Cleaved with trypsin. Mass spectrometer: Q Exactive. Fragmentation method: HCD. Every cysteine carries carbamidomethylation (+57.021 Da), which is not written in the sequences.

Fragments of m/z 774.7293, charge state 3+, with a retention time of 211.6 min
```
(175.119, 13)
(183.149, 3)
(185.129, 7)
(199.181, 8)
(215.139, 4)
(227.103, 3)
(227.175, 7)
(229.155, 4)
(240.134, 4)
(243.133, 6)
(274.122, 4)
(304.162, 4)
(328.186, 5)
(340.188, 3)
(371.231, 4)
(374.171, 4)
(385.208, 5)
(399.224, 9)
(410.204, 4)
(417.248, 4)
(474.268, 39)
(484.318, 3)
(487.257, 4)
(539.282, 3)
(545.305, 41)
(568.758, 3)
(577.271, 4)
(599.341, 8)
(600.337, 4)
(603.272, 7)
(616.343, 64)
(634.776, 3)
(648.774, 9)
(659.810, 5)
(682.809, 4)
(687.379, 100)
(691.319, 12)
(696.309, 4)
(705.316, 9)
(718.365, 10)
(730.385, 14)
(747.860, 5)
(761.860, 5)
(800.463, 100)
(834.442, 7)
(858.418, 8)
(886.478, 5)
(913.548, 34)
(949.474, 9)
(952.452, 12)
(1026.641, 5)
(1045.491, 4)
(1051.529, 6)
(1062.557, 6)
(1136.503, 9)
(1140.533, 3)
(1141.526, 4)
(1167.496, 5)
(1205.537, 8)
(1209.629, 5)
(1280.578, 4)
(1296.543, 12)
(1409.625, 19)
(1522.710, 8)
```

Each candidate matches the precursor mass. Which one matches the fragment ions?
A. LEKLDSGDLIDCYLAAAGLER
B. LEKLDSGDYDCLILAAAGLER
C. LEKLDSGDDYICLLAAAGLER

Answer: B
A count of matched b and y ions gives 15 for A, 23 for B and 20 for C.

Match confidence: 99%
Marked peaks: 687.379 -> y7 | 800.463 -> y8 | 616.343 -> y6 | 545.305 -> y5 | 474.268 -> y4 | 913.548 -> y9 | 1409.625 -> b12 | 175.119 -> y1 | 1296.543 -> b11 | 705.316 -> b12²⁺ | 1136.503 -> b10 | 648.774 -> b11²⁺ | 858.418 -> b8 | 199.181 -> internal LI-CO | 599.341 -> b5 | 1522.710 -> b13 | 185.129 -> internal LA | 227.175 -> internal LI | 243.133 -> b2 | 1026.641 -> y10 | 761.860 -> b13²⁺ | 215.139 -> a2 | 417.248 -> y3 | 696.309 -> b12-H2O²⁺ | 304.162 -> y2 | 371.231 -> b3 | 274.122 -> internal CL | 484.318 -> b4 | 568.758 -> b10²⁺
Likely co-fragmented peptide: LPEFLDGAEAIAFR (2+, m/z 774.91): 340.188 -> b3 | 487.257 -> b4 | 600.337 -> b5 | 834.442 -> y8 | 949.474 -> y9 | 1062.557 -> y10 | 1209.629 -> y11